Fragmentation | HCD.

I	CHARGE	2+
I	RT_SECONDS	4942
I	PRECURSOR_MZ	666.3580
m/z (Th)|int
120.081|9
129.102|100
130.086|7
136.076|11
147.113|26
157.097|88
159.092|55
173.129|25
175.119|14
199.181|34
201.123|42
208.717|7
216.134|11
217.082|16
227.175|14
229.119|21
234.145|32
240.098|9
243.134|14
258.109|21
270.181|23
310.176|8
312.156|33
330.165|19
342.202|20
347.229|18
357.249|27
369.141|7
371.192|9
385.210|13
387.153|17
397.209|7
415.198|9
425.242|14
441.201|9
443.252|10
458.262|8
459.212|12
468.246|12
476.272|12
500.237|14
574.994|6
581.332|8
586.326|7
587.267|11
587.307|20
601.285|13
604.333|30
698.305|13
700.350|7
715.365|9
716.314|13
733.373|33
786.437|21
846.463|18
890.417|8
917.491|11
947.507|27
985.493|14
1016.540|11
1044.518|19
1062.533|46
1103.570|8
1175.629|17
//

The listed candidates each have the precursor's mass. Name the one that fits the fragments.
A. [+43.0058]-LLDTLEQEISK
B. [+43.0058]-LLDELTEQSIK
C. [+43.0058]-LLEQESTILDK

Candidate A.

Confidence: confident, 99%
Identified fragments: 129.102 a1 | 157.097 b1 | 1062.533 y9 | 201.123 IS internal | 312.156 LDT-18 internal | 733.373 y6 | 234.145 y2 | 604.333 y5 | 947.507 y8 | 147.113 y1 | 173.129 IS-28 internal | 270.181 b2 | 258.109 EQ internal | 229.119 LD internal | 587.307 y5-17 | 1044.518 y9-18 | 330.165 LDT internal | 846.463 y7 | 347.229 y3 | 387.153 EQE internal | 1175.629 y10 | 217.082 DT internal | 243.134 LE internal | 500.237 LEQE internal | 985.493 b8 | 385.210 b3 | 459.212 DTLE internal | 476.272 y4 | 468.246 b4-18 | 216.134 y2-18 | 443.252 LDTL internal | 240.098 EQ-18 internal | 715.365 y6-18 | 371.192 LEQ internal | 458.262 y4-18 | 581.332 b5-18 | 130.086 y1-17 | 369.141 EQE-18 internal | 586.326 y5-18